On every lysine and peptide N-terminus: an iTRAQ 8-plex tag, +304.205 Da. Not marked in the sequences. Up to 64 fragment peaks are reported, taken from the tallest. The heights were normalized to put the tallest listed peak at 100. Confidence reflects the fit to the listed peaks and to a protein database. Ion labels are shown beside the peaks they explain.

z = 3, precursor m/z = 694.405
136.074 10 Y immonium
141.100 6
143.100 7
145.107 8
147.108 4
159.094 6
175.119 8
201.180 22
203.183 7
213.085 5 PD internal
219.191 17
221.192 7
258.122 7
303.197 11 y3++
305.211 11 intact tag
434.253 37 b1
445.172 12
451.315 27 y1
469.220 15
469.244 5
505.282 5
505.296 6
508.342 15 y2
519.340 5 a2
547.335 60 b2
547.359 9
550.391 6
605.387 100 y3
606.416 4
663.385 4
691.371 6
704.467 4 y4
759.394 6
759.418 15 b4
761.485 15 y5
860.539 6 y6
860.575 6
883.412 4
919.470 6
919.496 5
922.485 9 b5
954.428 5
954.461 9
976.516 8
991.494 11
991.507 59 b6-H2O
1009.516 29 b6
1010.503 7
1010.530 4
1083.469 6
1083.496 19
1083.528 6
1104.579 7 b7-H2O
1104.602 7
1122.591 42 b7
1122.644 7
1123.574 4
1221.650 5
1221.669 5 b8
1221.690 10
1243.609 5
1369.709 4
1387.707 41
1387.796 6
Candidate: EIPDYSLVVGVPGK (99%)
Bond coverage: 12 of 13
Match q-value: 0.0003
Protein: Acetyltransferase (TEU_07400, A0A097QUL6)
Species: Thermococcus eurythermalis
Observed mass: 2080.193 Da

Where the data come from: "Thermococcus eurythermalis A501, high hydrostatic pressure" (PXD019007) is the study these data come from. Sample origin: Thermococcus eurythermalis. Quantitative proteomics of the hyperthermophilic, piezophilic archaeon Thermococcus eurythermalis A501 under extreme stresses, here high hydrostatic pressure. Cells grown at 40 MPa (at 85°C and 95°C) were compared with the optimal condition (85°C, pH 7, 2.3% NaCl, 10 MPa), using quadruplicate cultures and 8-plex iTRAQ labelling. The sample: strain: A501; material: cells; medium: Thermococcales rich medium; genome: CP008887-CP008888. Protease: trypsin. Instrument = TripleTOF 5600.